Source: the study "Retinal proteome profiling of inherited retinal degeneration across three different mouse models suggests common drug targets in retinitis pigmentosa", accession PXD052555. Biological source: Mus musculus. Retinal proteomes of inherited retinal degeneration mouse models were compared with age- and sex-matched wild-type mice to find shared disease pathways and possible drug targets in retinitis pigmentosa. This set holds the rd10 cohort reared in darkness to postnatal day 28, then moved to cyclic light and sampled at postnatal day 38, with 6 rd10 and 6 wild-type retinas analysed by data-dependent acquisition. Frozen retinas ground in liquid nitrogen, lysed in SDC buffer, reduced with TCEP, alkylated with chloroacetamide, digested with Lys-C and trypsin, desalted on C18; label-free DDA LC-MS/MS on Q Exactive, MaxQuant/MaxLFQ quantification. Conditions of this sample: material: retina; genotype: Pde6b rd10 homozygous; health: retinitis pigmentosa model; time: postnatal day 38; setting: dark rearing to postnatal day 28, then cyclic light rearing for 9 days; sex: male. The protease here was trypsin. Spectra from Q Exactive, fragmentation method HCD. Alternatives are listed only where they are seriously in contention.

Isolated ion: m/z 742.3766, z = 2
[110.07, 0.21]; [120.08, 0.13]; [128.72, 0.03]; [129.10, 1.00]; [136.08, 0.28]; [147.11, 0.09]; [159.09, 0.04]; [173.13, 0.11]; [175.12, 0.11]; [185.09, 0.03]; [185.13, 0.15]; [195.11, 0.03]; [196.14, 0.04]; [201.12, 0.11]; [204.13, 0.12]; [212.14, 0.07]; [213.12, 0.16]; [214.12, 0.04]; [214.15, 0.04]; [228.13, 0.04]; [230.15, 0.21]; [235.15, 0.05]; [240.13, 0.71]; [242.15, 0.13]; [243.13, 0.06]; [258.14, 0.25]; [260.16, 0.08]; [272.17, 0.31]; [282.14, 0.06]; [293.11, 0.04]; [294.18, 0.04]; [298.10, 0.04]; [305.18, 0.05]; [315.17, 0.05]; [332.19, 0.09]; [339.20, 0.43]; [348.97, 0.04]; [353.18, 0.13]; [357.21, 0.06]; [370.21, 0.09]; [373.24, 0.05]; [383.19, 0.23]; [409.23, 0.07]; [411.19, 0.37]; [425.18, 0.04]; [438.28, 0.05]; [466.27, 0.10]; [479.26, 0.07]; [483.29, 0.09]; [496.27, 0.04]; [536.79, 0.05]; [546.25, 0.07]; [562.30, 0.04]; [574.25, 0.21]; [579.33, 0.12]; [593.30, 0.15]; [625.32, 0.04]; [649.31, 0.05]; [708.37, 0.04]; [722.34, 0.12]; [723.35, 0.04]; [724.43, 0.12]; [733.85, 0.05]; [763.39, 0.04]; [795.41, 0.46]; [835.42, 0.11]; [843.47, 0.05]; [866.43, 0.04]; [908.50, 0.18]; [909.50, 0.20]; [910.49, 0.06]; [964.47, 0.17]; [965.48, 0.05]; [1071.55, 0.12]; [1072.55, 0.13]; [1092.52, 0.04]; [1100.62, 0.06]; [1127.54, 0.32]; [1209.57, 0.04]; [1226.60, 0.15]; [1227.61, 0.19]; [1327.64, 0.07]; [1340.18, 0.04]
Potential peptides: {"[+57.0215]-VTVYELENFQGK": "80%", "something unlisted": "20%"}
Observed mass: 1482.739 Da
Peak annotations:
147.11: y1
204.13: y2
332.19: y3
479.26: y4
593.30: y5
722.34: y6
835.42: y7
964.47: y8
1127.54: y9
1226.60: y10
1327.64: y11
258.14: b2
357.21: b3
649.31: b5
315.17: y3-NH3
1209.57: y10-NH3
240.13: b2-H2O
339.20: b3-H2O
129.10: a1
230.15: a2
733.85: p-NH3++
173.13: internal TV-CO
201.12: internal TV
243.13: internal EL
293.11: internal YE
120.08: Imm-F
136.08: Imm-Y
1227.61: y10 M+1